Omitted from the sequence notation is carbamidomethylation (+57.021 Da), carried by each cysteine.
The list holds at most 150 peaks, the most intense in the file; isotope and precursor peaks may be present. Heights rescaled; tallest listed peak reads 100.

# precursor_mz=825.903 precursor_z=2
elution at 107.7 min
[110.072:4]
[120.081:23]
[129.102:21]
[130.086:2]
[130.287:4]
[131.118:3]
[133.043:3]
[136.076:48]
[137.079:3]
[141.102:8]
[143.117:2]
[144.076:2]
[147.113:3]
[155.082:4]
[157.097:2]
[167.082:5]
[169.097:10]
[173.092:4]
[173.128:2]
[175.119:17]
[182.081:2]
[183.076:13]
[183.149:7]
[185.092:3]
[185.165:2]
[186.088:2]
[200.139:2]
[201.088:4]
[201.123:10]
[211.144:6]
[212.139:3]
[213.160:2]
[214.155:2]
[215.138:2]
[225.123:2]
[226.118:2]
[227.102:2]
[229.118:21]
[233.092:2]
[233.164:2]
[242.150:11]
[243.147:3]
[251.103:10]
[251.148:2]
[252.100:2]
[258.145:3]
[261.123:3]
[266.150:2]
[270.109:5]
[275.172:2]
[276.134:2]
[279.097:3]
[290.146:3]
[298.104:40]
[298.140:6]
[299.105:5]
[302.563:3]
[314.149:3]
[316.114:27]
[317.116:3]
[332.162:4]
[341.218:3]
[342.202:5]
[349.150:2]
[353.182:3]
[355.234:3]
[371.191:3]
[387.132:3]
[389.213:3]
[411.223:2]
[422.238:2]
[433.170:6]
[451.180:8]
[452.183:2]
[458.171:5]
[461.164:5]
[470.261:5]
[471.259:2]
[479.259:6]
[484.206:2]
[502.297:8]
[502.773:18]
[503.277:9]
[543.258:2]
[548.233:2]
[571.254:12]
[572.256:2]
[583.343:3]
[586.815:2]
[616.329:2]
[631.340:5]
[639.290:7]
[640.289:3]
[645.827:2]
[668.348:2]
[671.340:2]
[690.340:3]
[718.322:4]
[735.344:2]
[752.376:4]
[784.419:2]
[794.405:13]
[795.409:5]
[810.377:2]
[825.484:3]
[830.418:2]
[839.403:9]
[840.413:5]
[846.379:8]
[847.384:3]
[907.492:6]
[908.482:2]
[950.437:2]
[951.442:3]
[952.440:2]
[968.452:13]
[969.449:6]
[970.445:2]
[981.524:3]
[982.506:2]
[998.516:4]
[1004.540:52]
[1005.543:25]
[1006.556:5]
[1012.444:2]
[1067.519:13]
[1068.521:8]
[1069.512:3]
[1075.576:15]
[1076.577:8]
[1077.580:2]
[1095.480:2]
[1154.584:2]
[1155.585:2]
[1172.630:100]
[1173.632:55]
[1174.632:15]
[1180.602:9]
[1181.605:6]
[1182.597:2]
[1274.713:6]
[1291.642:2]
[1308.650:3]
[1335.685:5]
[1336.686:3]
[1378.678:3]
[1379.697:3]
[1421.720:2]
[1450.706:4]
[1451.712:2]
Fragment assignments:
  175.119 y(1) +R
  290.146 y(2) +D
  389.213 y(3) +V
  502.297 y(4) +L
  631.340 y(5) +E
  794.405 y(6) +Y
  907.492 y(7) +L
  1004.540 y(8) +P
  502.773 y(8)(2+)
  1075.576 y(9) +A
  1172.630 y(10) +P
  586.815 y(10)(2+)
  1335.685 y(11) +Y
  668.348 y(11)(2+)
  201.088 b(2) +EA
  316.114 b(3) +D
  752.376 y(13)-18(2+)
  183.076 b(2)-18
  298.104 b(3)-18
  461.164 b(4)-18
  173.092 a(2)
  141.102 int(PA-28)
  169.097 int(PA)
  183.149 int(PL-28)
  185.165 int(LV-28)
  211.144 int(PL)
  213.160 int(LV)
  251.103 int(DY-28)
  261.123 int(YP)
  266.150 int(PAP)
  279.097 int(DY)
  332.162 int(YPA)
  342.202 int(ELV)
  616.329 int(PLYEL)
  671.340 int(PAPLYE)
  136.076 immonium Y
  137.079 immonium Y+i
  299.105 b(3)-18+i
  317.116 b(3)+i
  503.277 y(8)(2+)+i
  795.409 y(6)+i
  1005.543 y(8)+i
  1076.577 y(9)+i
  1077.580 y(9)+2i
  1173.632 y(10)+i
  1174.632 y(10)+2i
  1336.686 y(11)+i
Call: EADYPAPLYELVDR
Posterior probability: 99%
Molecular formula: C75H111N17O25 | Calculated monoisotopic mass: 1649.7937 Da | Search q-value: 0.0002 | Protein's organism: Tenebrio molitor

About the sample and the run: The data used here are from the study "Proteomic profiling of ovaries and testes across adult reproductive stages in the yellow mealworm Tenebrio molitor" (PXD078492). Sample from Tenebrio molitor. Experimental condition: material: ovary; time: 1 days post-eclosion. Cleavage enzyme: trypsin. MS/MS on Q Exactive HF, fragmentation by HCD.